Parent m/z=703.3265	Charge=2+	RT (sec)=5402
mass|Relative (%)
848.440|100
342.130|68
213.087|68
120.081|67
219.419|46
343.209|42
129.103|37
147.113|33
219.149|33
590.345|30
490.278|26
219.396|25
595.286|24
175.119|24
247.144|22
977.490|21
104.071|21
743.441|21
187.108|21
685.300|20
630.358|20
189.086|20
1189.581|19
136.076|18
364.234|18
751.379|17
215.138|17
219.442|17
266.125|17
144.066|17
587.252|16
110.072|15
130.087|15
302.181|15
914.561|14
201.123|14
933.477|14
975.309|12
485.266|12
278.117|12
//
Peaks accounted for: {"175.119": "y1", "343.209": "y3", "490.278": "y4", "848.440": "y7", "977.490": "y8", "595.286": "y10 2+", "189.086": "a2", "342.130": "internal-PDE", "120.081": "immonium F"}
Likeliest peptide: DTPDEPW[Trp->Kynurenin]AFPAR - 0.85
Mods: oxidation to kynurenine on W7
Neutral mass: 1404.638 Da
Residues whose order the peaks leave open: D1-T2, P3-D4, P6-A8, P10-A11

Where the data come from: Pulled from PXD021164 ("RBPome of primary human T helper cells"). The analysed material came from Homo sapiens. Sample conditions: material: induced regulatory CD4+ T cells; treatment: UV crosslinking; extract: oligo-dT RNA interactome capture eluate, RNase treated. The protein sample was treated with trypsin for digestion. Instrument = Q Exactive HF; fragmentation = HCD.